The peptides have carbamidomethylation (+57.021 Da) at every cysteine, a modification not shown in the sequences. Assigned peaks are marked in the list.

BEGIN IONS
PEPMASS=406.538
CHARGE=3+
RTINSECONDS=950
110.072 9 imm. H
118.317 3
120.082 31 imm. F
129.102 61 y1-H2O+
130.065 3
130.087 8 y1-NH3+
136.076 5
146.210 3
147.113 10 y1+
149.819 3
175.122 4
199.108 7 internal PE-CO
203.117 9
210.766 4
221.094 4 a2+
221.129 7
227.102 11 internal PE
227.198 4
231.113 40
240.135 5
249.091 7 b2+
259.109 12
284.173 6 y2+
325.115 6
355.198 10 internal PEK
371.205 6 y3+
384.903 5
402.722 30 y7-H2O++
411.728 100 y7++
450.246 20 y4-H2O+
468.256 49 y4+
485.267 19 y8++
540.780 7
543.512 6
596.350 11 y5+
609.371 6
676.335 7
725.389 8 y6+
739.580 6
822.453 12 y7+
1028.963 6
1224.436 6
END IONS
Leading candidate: M(ox)TFPEKPSHK
Probability correct: 99%
Modified residues: oxidation on M1; Explained intensity: 72%; Cleavages seen: 8 of 9; Precursor neutral mass: 1216.592 Da; Order not fixed by the main ion series: M1-T2

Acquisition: Source organism: Homo sapiens. Digestion enzyme: trypsin. Fragmentation technique: HCD.